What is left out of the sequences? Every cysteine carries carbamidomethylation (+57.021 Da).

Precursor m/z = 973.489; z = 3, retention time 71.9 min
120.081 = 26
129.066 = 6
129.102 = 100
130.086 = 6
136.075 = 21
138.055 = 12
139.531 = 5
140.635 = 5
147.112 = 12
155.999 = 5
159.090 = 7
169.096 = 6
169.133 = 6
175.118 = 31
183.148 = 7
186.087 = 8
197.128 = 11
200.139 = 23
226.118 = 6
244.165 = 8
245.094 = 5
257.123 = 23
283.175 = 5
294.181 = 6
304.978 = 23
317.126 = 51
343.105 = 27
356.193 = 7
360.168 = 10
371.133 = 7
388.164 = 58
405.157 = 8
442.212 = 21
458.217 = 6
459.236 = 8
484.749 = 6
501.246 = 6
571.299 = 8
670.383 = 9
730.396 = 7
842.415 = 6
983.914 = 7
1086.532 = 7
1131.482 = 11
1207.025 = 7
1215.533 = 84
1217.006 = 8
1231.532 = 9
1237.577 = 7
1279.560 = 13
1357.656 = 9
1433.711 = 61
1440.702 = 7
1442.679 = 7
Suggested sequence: KAEEIVN(deam)GMIEAAKPVYTQDCPLAAAK
Confidence in the match: highly likely
Runners-up: -
Modifications: deamidation on N7 | Calculated monoisotopic mass: 2917.4565 Da | Matched intensity: 35% | Bond coverage: 11 of 26 | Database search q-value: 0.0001 | Protein's organism: Mus musculus
Peak identities: y1-H2O 129.102; y1-NH3 130.086; immonium Y 136.075; y1 147.112; b2 200.139; int CPLA 442.212; b4 458.217; b5 571.299; b6 670.383; y7 730.396; b8 842.415; b10 1086.532; y11 1237.577; b13 1357.656; y13 1433.711

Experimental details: Taxon: Mus musculus. Experimental condition: material: male germ cells; fraction: fraction 3. Enzymatic digestion was performed using trypsin. Spectra were acquired by HCD fragmentation; the instrument was Q Exactive HF.